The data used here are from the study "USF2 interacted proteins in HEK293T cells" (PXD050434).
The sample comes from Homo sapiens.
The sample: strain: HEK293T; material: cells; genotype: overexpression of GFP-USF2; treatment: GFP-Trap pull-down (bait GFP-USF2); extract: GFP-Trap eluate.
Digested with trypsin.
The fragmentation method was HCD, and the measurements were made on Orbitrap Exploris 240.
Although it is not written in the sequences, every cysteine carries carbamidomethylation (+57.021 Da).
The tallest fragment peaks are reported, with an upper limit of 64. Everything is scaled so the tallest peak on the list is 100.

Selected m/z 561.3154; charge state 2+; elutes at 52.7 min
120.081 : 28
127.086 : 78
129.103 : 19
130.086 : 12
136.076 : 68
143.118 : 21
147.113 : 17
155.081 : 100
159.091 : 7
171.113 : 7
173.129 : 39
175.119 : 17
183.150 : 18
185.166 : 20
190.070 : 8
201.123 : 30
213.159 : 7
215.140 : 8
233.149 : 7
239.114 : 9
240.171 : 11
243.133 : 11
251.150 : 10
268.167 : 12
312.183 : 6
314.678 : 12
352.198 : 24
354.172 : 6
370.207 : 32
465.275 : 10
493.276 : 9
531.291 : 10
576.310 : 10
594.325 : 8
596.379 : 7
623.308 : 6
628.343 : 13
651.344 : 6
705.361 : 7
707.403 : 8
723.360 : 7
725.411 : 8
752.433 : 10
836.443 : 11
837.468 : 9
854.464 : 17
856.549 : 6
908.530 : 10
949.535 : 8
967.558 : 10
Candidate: GPLEELLHTL - almost certain
Modifications: none; Chemical formula: C51H84N12O16; Calculated mass: 1120.6128 Da; Precursor mass error: +3.0 ppm; Explained intensity: 48%; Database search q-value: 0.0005; Observed mass: 1120.616 Da; Peptide ends: one end was not made by the enzyme; Residues the ladder does not order: G1-P2, T9-L10
Assigned peaks: {"127.086": "a2", "155.081": "b2", "215.140": "y2-H2O", "233.149": "y2", "239.114": "int HT", "240.171": "a3", "243.133": "int LE", "251.150": "int LH", "268.167": "b3", "352.198": "y3-H2O", "370.207": "y3", "465.275": "y4-H2O", "493.276": "int ELLH", "596.379": "y5", "707.403": "y6-H2O", "725.411": "y6", "752.433": "b7", "836.443": "y7-H2O", "854.464": "y7", "949.535": "y8-H2O", "967.558": "y8"}